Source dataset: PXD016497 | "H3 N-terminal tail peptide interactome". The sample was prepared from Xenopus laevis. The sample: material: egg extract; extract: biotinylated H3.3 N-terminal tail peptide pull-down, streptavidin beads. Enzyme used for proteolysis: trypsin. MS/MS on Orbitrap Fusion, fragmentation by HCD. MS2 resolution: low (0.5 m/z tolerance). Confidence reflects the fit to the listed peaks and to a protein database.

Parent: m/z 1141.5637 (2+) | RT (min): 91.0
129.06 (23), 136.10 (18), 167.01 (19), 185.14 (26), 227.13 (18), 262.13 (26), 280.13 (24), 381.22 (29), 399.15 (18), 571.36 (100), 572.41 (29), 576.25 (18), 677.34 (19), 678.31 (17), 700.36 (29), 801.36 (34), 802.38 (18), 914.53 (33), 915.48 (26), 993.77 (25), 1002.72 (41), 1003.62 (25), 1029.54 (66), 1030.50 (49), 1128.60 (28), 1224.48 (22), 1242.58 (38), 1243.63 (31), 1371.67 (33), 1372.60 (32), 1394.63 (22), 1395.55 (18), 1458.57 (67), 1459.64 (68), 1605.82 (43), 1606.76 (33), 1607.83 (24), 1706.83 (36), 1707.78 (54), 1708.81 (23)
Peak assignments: 571.36 y5, 1459.64 y13 isotope, 1458.57 y13, 1029.54 y9, 1030.50 y9 isotope, 1605.82 y14, 1002.72 y18++, 1242.58 y11, 1706.83 y15, 801.36 y7, 914.53 y8, 1606.76 y14 isotope, 1371.67 y12, 1372.60 y12 isotope, 1243.63 y11 isotope, 700.36 y6, 572.41 y5 isotope, 1128.60 y10, 262.13 y2, 993.77 y18-H2O++, 677.34 b6, 576.25 b5, 802.38 y7 isotope
Ranked matches:
1) YDPSLTFSENVDLTEPIVSR (prob. 99%)
Modified residues: none
Monoisotopic mass: 2281.1114 Da
Mass error: +0.6 ppm
Share of listed intensity explained: 69%
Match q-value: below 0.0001
Neutral mass: 2281.113 Da